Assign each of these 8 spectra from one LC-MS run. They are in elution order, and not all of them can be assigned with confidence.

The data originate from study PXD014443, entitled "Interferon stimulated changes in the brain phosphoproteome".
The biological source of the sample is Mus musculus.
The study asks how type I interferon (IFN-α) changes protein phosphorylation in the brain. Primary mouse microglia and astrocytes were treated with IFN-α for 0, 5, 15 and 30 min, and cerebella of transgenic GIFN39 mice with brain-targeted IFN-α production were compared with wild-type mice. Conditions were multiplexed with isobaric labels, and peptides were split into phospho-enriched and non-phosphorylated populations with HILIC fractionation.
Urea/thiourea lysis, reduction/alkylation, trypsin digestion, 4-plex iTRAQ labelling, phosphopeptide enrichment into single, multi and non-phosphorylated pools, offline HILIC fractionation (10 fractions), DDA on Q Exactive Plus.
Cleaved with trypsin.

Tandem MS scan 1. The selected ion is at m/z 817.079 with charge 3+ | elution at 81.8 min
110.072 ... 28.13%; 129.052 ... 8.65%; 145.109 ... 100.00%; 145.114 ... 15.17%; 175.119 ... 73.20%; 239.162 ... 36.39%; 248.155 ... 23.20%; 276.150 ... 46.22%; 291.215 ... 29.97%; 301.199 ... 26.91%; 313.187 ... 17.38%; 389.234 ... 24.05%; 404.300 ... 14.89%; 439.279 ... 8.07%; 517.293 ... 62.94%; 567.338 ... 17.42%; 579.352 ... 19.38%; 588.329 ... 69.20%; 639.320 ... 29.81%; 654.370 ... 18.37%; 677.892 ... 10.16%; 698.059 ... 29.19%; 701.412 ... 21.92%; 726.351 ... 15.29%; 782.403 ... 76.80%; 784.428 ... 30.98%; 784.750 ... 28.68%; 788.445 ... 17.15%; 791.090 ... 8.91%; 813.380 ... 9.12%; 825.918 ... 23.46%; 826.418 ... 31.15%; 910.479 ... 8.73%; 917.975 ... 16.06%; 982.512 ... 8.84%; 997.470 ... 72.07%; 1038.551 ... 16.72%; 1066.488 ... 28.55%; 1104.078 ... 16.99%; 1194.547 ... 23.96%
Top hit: (+144.10)-MLQAISPK(+144.10)QS(+79.97)PSSSPTHER
Probability correct: 0.99
Close rivals: nothing close
Assignments: 110.072 [Imm-H] | 145.109 [intact tag] | 175.119 [y1] | 248.155 [a1] | 276.150 [b1] | 313.187 [int LQA] | 389.234 [b2] | 517.293 [b3] | 579.352 [b8²⁺] | 588.329 [b4] | 639.320 [y5] | 677.892 [b10-H3PO4²⁺] | 701.412 [b5] | 726.351 [y6] | 782.403 [y13-H3PO4²⁺] | 788.445 [b6] | 813.380 [y7] | 825.918 [y14-H3PO4²⁺] | 826.418 [y14-H3PO4²⁺ isotope] | 917.975 [y16-H3PO4²⁺] | 997.470 [y9] | 1038.551 [y18-H3PO4²⁺] | 1066.488 [y10-H3PO4] | 1194.547 [y11-H3PO4]

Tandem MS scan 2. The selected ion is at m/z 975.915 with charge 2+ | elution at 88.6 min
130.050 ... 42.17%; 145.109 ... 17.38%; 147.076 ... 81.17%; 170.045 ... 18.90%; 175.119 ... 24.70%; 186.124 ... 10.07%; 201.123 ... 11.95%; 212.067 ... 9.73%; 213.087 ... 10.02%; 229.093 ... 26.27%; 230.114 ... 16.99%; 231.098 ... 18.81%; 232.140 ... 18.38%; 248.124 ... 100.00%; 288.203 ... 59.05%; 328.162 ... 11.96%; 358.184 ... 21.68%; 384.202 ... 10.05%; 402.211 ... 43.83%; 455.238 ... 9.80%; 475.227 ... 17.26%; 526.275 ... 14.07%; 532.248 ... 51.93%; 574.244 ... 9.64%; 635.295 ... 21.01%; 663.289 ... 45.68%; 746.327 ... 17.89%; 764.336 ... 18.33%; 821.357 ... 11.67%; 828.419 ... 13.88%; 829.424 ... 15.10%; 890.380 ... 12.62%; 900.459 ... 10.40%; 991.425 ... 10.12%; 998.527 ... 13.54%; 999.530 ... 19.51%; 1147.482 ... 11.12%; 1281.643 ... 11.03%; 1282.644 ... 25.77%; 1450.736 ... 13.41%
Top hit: (+144.10)-SENGMTGS(+79.97)TSSLNNVTQ
Probability correct: 0.50
Close rivals: (+144.10)-SENGMTGSTSS(+79.97)LNNVTQ, 0.25; (+144.10)-SENGMTGSTS(+79.97)SLNNVTQ, 0.15; (+144.10)-SENGMTGST(+79.97)SSLNNVTQ, 0.05
Assignments (best match): 130.050 [y1-NH3] | 145.109 [intact tag] | 147.076 [y1] | 201.123 [int SL] | 229.093 [int NN] | 230.114 [y2-H2O] | 231.098 [y2-NH3] | 232.140 [b1] | 248.124 [y2] | 328.162 [int NNV] | 475.227 [b3] | 532.248 [b4] | 635.295 [a5] | 663.289 [b5] | 746.327 [b6-H2O] | 764.336 [b6] | 821.357 [b7] | 890.380 [b8-H3PO4] | 991.425 [b9-H3PO4]

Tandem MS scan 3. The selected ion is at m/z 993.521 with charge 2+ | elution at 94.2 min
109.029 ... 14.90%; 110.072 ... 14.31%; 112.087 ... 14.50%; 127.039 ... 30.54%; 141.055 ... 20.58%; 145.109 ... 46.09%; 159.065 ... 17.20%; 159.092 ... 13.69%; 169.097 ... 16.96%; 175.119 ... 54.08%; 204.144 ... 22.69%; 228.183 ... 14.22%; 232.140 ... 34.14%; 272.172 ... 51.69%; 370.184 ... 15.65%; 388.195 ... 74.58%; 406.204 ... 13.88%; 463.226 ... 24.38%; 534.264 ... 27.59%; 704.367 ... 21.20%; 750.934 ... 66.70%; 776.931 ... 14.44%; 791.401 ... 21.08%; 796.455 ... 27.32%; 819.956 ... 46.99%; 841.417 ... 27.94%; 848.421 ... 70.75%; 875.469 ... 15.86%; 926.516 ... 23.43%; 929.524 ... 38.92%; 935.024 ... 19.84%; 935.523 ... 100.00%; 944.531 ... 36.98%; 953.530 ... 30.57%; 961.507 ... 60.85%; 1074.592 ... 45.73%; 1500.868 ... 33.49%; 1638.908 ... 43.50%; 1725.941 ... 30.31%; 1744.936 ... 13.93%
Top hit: (+144.10)-SSS(+79.97)PGK(+144.10)LLGSGLAGGSSR
Probability correct: 0.95
Close rivals: nothing close
Assignments: 112.087 [Imm-R-NH3] | 145.109 [intact tag] | 175.119 [y1] | 204.144 [a1] | 232.140 [b1] | 388.195 [b3-H3PO4] | 406.204 [y4] | 463.226 [y5] | 534.264 [y6] | 704.367 [y8] | 750.934 [y15²⁺] | 791.401 [y9] | 848.421 [y10] | 944.531 [precursor-H3PO4²⁺] | 961.507 [y11] | 1074.592 [y12] | 1500.868 [y15]

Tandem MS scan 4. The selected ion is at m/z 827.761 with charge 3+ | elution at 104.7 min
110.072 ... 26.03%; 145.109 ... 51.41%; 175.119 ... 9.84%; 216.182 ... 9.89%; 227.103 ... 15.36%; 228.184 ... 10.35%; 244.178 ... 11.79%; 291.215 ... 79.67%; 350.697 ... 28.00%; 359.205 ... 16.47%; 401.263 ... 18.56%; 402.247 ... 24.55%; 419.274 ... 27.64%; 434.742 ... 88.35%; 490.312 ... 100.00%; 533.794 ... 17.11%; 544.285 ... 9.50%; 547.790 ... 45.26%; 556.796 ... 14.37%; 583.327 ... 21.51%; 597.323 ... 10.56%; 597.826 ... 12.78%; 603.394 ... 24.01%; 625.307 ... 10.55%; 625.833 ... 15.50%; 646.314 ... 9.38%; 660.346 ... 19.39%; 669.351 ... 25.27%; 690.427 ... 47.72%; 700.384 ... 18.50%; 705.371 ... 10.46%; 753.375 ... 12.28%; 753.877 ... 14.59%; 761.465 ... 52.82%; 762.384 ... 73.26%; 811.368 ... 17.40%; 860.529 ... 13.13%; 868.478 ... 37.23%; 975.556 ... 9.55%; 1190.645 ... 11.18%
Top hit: (+144.10)-VDNARVS(+79.97)PEVGSADVASIAQK(+144.10)
Probability correct: 0.99
Close rivals: nothing close
Assignments: 145.109 [intact tag] | 216.182 [a1] | 227.103 [int PE] | 244.178 [b1] | 291.215 [y1] | 350.697 [b5²⁺] | 359.205 [b2] | 401.263 [y2-H2O] | 402.247 [y2-NH3] | 419.274 [y2] | 434.742 [b7-H3PO4²⁺] | 490.312 [y3] | 544.285 [b4] | 547.790 [b9-H3PO4²⁺] | 597.323 [b10-H3PO4²⁺] | 597.826 [b10-H3PO4²⁺ isotope] | 603.394 [y4] | 625.833 [b11-H3PO4²⁺] | 646.314 [b10²⁺] | 669.351 [b12-H3PO4²⁺] | 690.427 [y5] | 700.384 [b5] | 761.465 [y6] | 762.384 [b14-H3PO4²⁺] | 811.368 [b14²⁺] | 860.529 [y7] | 868.478 [b7-H3PO4] | 975.556 [y8] | 1190.645 [y11]

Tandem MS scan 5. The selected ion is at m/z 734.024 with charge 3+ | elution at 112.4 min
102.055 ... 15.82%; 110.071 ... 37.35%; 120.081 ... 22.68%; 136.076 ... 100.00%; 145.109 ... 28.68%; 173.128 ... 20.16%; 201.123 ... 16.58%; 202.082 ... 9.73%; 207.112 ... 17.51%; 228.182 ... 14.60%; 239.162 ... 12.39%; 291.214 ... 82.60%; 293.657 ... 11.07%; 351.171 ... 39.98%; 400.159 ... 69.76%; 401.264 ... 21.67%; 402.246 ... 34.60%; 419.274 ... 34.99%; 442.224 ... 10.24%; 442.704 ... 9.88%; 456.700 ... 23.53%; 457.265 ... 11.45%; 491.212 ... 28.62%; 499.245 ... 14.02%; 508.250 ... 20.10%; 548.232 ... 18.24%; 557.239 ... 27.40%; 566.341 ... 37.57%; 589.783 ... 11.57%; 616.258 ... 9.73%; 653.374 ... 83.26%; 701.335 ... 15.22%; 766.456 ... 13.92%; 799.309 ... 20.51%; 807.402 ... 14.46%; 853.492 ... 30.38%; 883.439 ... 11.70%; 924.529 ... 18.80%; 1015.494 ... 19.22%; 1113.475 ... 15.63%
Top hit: (+144.10)-RSS(+79.97)EDLSNYASISFQK(+144.10)
Probability correct: 0.60
Close rivals: (+144.10)-RS(+79.97)SEDLSNYASISFQK(+144.10), 0.40
Assignments (best match): 102.055 [Imm-E] | 120.081 [Imm-F] | 136.076 [Imm-Y] | 145.109 [intact tag] | 173.128 [int LS-CO] | 201.123 [int LS] | 202.082 [int SN] | 291.214 [y1] | 293.657 [b4-H3PO4²⁺] | 351.171 [b5-H3PO4²⁺] | 400.159 [b5²⁺] | 401.264 [y2-H2O] | 402.246 [y2-NH3] | 419.274 [y2] | 456.700 [b6²⁺] | 457.265 [b3-H3PO4] | 491.212 [b7-H2O²⁺] | 508.250 [b8-H3PO4²⁺] | 548.232 [b8-H2O²⁺] | 557.239 [b8²⁺] | 566.341 [y3] | 589.783 [b9-H3PO4²⁺] | 653.374 [y4] | 701.335 [b5-H3PO4] | 766.456 [y5] | 799.309 [b5] | 853.492 [y6] | 924.529 [y7] | 1015.494 [b8-H3PO4] | 1113.475 [b8]

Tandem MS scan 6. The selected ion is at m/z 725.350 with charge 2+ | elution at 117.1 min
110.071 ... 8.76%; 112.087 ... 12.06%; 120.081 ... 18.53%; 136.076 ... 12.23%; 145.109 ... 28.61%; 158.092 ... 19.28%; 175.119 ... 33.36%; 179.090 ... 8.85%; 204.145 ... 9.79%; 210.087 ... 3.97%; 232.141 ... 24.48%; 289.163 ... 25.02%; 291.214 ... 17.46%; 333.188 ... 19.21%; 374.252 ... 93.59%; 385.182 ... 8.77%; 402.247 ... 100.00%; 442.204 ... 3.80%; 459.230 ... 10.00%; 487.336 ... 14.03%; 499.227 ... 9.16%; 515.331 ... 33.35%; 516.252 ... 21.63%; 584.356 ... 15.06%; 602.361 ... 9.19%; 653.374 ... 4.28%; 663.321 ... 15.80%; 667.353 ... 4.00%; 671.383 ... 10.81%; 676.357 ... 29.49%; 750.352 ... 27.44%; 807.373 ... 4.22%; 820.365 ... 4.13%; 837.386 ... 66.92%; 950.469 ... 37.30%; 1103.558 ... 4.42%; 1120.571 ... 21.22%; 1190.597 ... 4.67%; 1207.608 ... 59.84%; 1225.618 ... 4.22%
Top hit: (+144.10)-SGLLSSFGGS(+79.97)TGR
Probability correct: 0.98
Close rivals: nothing close
Assignments: 112.087 [Imm-R-NH3] | 120.081 [Imm-F] | 145.109 [intact tag] | 158.092 [y1-NH3] | 175.119 [y1] | 204.145 [a1] | 232.141 [b1] | 289.163 [b2] | 333.188 [y3] | 374.252 [a3] | 402.247 [b3] | 459.230 [y5-H3PO4] | 487.336 [a4] | 515.331 [b4] | 516.252 [y6-H3PO4] | 584.356 [b5-H2O] | 602.361 [b5] | 663.321 [y7-H3PO4] | 671.383 [b6-H2O] | 676.357 [precursor-H3PO4²⁺] | 750.352 [y8-H3PO4] | 837.386 [y9-H3PO4] | 950.469 [y10-H3PO4] | 1120.571 [b11-H3PO4]

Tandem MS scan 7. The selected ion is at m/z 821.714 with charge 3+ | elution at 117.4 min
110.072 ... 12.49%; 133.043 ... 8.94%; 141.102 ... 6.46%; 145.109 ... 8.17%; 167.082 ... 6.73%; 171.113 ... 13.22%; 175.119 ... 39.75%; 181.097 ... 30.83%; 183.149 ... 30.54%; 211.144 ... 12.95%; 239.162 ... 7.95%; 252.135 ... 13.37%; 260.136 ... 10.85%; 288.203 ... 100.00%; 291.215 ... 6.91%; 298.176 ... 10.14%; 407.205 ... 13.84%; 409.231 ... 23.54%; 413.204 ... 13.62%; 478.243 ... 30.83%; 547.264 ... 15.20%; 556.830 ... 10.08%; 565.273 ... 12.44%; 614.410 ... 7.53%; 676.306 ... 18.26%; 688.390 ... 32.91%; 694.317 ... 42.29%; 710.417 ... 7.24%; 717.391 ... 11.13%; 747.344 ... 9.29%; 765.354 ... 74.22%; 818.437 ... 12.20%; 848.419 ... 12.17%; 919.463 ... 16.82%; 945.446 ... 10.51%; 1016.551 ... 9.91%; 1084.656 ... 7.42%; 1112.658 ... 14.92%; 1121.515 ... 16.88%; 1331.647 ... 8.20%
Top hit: (+144.10)-DFASEAPTAPLSDAC(+57.02)PLS(+79.97)PHR
Probability correct: 0.99
Close rivals: nothing close
Assignments: 110.072 [Imm-H] | 133.043 [Imm-C(cam)] | 145.109 [intact tag] | 175.119 [y1] | 183.149 [int PL-CO] | 211.144 [int PL] | 260.136 [b1] | 298.176 [int PLS] | 407.205 [b2] | 409.231 [y3] | 413.204 [int PLSD] | 478.243 [b3] | 547.264 [b4-H2O] | 565.273 [b4] | 676.306 [b5-H2O] | 688.390 [y6-H3PO4] | 694.317 [b5] | 747.344 [b6-H2O] | 765.354 [b6] | 848.419 [y7-H3PO4] | 919.463 [y8-H3PO4] | 945.446 [b8-H2O] | 1121.515 [y10-H3PO4]

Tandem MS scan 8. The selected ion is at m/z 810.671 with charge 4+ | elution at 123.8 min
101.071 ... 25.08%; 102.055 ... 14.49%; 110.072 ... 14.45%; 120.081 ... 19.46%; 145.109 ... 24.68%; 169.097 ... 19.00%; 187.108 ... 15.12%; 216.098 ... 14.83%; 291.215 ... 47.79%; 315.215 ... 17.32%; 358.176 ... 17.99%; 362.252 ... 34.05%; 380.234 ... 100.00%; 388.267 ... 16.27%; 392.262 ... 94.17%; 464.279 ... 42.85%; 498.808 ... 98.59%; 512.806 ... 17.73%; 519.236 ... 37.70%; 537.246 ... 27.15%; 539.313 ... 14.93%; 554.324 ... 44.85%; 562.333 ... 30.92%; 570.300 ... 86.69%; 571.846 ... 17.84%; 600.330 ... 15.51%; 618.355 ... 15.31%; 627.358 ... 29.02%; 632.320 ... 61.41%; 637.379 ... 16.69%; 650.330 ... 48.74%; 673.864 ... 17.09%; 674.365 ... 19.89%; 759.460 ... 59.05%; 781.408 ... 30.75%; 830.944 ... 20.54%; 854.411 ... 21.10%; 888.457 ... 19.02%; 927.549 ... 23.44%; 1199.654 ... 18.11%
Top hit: (+144.10)-K(+144.10)LGGDVS(+79.97)PTQIDVSQFGSFK(+144.10)EDTK(+144.10)
Probability correct: 0.90
Close rivals: nothing close
Assignments: 101.071 [Imm-Q] | 102.055 [Imm-E] | 120.081 [Imm-F] | 145.109 [intact tag] | 169.097 [int VS-H2O] | 187.108 [int VS] | 216.098 [int SQ] | 291.215 [y1] | 380.234 [b5²⁺] | 392.262 [y2] | 464.279 [b7-H3PO4²⁺] | 512.806 [b8-H3PO4²⁺] | 600.330 [y8²⁺] | 627.358 [b10-H3PO4²⁺] | 673.864 [y9²⁺] | 674.365 [y9²⁺ isotope] | 759.460 [b5] | 781.408 [y11²⁺] | 830.944 [y12²⁺] | 888.457 [y13²⁺] | 927.549 [b7-H3PO4] | 1199.654 [y8]